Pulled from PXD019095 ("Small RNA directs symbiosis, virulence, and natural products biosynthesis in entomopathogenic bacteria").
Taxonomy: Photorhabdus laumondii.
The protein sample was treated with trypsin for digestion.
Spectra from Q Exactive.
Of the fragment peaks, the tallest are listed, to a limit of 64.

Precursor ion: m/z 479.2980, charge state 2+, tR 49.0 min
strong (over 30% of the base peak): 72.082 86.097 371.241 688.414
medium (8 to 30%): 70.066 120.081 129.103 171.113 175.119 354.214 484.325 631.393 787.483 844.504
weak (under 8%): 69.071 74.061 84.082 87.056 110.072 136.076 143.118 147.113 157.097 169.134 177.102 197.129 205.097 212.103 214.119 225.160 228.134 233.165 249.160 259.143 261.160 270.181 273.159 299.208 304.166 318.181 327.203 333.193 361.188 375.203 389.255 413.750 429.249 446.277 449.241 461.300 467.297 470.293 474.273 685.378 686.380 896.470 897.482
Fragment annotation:
mz,ion
175.119,y1 +R
371.241,y3 +PV
484.325,y4 +I
631.393,y5 +F
688.414,y6 +G
787.483,y7 +V
844.504,y8 +G
171.113,b2 +LG
270.181,b3 +V
327.203,b4 +G
474.273,b5 +F
354.214,y3-NH3
467.297,y4-NH3
143.118,a2
299.208,a4
446.277,a5
470.293,p-H2O++
129.103,int. GV-CO
157.097,int. GV
169.134,int. PV-CO
177.102,int. GF-CO
197.129,int. PV
205.097,int. GF
214.119,int. GVG
233.165,int. FI-CO
261.160,int. FI
304.166,int. VGF
318.181,int. GFI
361.188,int. GVGF
70.066,imm P
72.082,imm V
86.097,imm L/I
120.081,imm F
Suggested sequence: LGVGFIPVR [0.99]
Error: +0.7 ppm
Intensity explained: 90%
Bonds covered: 7 of 8
Organism: Photorhabdus laumondii
Observed mass: 956.581 Da
Order taken from the database: P7-V8